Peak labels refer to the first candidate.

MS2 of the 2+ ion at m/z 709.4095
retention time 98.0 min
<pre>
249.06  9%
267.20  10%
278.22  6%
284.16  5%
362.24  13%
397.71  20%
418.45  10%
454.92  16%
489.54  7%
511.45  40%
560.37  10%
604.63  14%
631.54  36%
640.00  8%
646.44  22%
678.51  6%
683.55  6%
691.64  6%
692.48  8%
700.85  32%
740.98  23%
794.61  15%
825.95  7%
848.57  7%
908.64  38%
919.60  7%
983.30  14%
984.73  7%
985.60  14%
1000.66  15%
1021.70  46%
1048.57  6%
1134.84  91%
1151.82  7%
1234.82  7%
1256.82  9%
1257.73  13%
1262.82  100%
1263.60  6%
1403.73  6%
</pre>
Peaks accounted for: 1262.82 is b9, 1134.84 is b8, 1021.70 is b7, 908.64 is b6, 631.54 is b4, 700.85 is parent-H2O²⁺, 1000.66 is y9, 794.61 is b5, 418.45 is b1, 267.20 is y2-NH3, 560.37 is b3, 489.54 is b2, 1234.82 is a9, 284.16 is y2
Sequence: [+304.2071]-LAAAYNLLQH (99%)
Mods: a TMTpro tag on the N-terminus
Chemical formula: C59[13C]7H105N15[15N]2O17
Monoisotopic mass: 1416.8050 Da
Error: -0.4 ppm
Cleavages seen: 9 of 9
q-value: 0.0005
Protein: ATP-dependent 6-phosphofructokinase, liver type (Pfkl, P12382)
Position in protein: 99-108
Observed mass: 1416.804 Da
Peptide ends: one end was not made by the enzyme

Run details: The sample analysed here came from Mus musculus. For digestion, trypsin was used. Run on Orbitrap Eclipse, fragmented with CID. Fragment masses are of low resolution, good to about 0.5 m/z.